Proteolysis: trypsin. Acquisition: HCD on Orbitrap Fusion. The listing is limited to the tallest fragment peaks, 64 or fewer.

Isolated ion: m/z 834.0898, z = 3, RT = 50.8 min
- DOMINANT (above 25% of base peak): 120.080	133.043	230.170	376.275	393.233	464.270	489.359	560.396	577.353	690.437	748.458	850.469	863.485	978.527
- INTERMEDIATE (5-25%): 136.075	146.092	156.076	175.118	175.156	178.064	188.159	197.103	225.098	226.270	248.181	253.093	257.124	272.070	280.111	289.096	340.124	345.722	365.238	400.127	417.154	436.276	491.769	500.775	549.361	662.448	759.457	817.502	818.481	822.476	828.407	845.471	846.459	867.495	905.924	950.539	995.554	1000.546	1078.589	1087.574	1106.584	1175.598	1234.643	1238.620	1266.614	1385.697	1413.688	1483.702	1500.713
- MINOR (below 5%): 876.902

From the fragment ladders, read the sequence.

The precursor sits at m/z 834.0898 with charge 3+, so the neutral mass is 2499.248 Da.

Stepping through the y ions from the C-terminus, beginning from water plus a proton (19.018):
y1 376.275: +357.257 = K(+229.16)
y2 489.359: +113.084 = L/I
y3 560.396: +71.037 = A
y5 748.458: +188.062 = a gap that may be G + M, or S + T (this step gives no order)
y6 863.485: +115.027 = a gap consistent with D
y7 1000.546: +137.061 = H
y8 1087.574: +87.028 = S
y9 1234.643: +147.069 = F
From the last y ion to the intact peptide (MH+): 1265.61 = an unresolved gap

Beginning at a proton (1.007), read the b ions from the N-terminus:
b1 393.233: +392.226 = Y with the terminal +229.16
b2 464.270: +71.037 = A
b3 577.353: +113.083 = L/I
b4 690.437: +113.084 = L/I
b5 850.469: +160.032 = C(+57.02)
b6 978.527: +128.058 = Q
b7 1106.584: +128.057 = Q
b8 1266.614: +160.030 = C(+57.02)
b9 1413.688: +147.074 = F
b10 1500.713: +87.025 = S

From these steps alone: [TMT6plex]-YALLC[Carbamidomethyl]QQC[Carbamidomethyl]FSH<115.027><188.062>ALK[TMT6plex]. L stands for leucine or isoleucine, which have the same mass.

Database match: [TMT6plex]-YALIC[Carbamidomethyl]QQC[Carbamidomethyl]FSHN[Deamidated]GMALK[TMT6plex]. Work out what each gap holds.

N[Deamidated] accounts for the 115.027 gap (calc. 115.027).
GM accounts for the 188.062 gap (calc. 188.062).
Its calculated mass is 2499.248 Da, and the precursor gives 2499.248.

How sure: high, 99%
Fragment assignments: 376.275 is y1, 489.359 is y2, 560.396 is y3, 748.458 is y5, 863.485 is y6, 1000.546 is y7, 500.775 is y7++, 1087.574 is y8, 1234.643 is y9, 393.233 is b1, 464.270 is b2, 577.353 is b3, 690.437 is b4, 850.469 is b5, 978.527 is b6, 1106.584 is b7, 1266.614 is b8, 1413.688 is b9, 1500.713 is b10, 876.902 is b12++, 846.459 is y6-NH3, 365.238 is a1, 436.276 is a2, 549.361 is a3, 822.476 is a5, 1078.589 is a7, 1238.620 is a8, 828.407 is p-NH3+++, 197.103 is internal SH-CO, 225.098 is internal SH, 253.093 is internal HN[Deamidated], 257.124 is internal QQ, 289.096 is internal C[Carbamidomethyl]Q, 340.124 is internal SHN[Deamidated], 417.154 is internal C[Carbamidomethyl]QQ, 120.080 is immonium F, 133.043 is immonium C(cam), 136.075 is immonium Y, 230.170 is tag ion